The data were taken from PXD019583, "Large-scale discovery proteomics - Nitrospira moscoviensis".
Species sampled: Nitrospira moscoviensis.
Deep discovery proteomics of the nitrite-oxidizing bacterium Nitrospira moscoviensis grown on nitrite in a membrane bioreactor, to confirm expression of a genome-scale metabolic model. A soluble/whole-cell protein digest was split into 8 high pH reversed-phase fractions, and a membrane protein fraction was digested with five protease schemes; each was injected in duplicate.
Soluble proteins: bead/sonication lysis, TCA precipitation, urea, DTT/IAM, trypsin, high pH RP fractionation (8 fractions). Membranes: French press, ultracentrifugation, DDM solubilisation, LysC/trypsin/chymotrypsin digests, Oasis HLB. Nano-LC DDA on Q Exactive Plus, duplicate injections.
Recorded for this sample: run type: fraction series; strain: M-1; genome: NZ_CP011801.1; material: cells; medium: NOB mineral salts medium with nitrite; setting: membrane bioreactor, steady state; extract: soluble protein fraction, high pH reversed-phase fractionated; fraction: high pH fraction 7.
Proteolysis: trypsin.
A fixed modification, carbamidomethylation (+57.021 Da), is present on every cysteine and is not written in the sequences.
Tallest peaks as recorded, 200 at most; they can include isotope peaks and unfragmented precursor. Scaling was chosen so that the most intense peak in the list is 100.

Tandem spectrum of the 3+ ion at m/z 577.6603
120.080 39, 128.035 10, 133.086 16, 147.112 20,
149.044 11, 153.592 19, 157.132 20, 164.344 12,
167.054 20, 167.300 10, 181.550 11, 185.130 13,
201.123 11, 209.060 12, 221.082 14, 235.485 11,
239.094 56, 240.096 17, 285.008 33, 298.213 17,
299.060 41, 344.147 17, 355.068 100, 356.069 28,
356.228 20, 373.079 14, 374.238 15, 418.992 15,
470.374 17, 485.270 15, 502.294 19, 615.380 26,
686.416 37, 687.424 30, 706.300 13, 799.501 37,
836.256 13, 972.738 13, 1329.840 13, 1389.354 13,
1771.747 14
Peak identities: y1 at 147.112; y3 at 374.238; y4 at 502.294; y5 at 615.380; y6 at 686.416; y7 at 799.501; b3 at 344.147; b6 at 706.300; y3-H2O at 356.228; y4-NH3 at 485.270; a2 at 201.123; int(ILA) at 298.213; imm(F) at 120.080; y6 M+1 at 687.424
Best match: LDDFQSLILALQQVK
Assignment confidence: 99%
Modified residues: none | Chemical formula: C79H131N19O24 | Error: -1.4 ppm | Matched intensity: 36% | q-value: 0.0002 | Protein match: Chlorite dismutase (cld1, A0A0K2GA28) | Position in protein: 254-268 | Observed mass: 1729.959 Da | Order not shown by the fragments: L1-D3, F4-S6, Q13-V14